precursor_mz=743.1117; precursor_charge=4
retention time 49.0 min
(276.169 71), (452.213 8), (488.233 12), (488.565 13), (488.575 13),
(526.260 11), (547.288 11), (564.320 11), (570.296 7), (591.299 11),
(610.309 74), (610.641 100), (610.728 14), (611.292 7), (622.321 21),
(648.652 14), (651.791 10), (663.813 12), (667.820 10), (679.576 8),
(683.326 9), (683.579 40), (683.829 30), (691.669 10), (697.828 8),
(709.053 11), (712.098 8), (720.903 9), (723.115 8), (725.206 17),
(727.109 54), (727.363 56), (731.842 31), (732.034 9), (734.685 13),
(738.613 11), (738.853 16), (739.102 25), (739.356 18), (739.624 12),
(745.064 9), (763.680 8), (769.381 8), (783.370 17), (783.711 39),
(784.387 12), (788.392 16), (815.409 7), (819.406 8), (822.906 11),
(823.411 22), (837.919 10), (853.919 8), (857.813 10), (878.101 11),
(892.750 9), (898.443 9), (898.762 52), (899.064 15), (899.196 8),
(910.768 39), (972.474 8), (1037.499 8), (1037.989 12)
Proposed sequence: (pyro)-QKPDGIFQEDGPVIHQEM(ox)IGGFRDTR
Reliability: high
Molecular formula: C129H197N37O42S
Intensity explained: 66%
Bonds covered: 14 of 25
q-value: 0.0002
Precursor neutral mass: 2968.418 Da
Order not shown by the fragments: Q1-K2, P3-D4, G5-I6, Q16-F22, R23-D24, T25-R26
Peaks accounted for:
y2	276.17
y4	547.29
y12++	731.84
y12+++	488.23
y13++	788.39
y14++	837.92
y15+++	591.30
y16+++	610.31
y17++	972.47
y17+++	648.65
y18+++	691.67
y20+++	783.37
y24+++	910.77
y24++++	683.33
b4	452.21
b6	622.32
b7	769.38
b13++	697.83
b15++	822.91
b24+++	898.76
y9-NH3++	526.26
prec-CH4SO++++	727.11
prec-H2O++++	738.61
prec-NH3++++	738.85
y12+++ isotope	488.57
y16+++ isotope	610.64
prec-CH4SO++++ isotope	727.36
prec-NH3++++ isotope	739.10
prec-NH3++++ 2nd isotope	739.36
y20+++ isotope	783.71

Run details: The sample was taken from Bos taurus. The study examines the gut microbiome of a herd of rewilded cattle foraging on forest plants, grasses and seaweeds, using metagenomics, metaproteomics and plant DNA sequencing. Faecal samples from one collection period were analysed by metaproteomics to see which forages are digested and how microbial functions look. Recorded for this sample: material: feces; setting: rewilded free-ranging herd, forest and coastal foraging; extract: microbial cell protein, in-gel tryptic digest. Proteins were digested with trypsin. These spectra were measured on timsTOF Pro.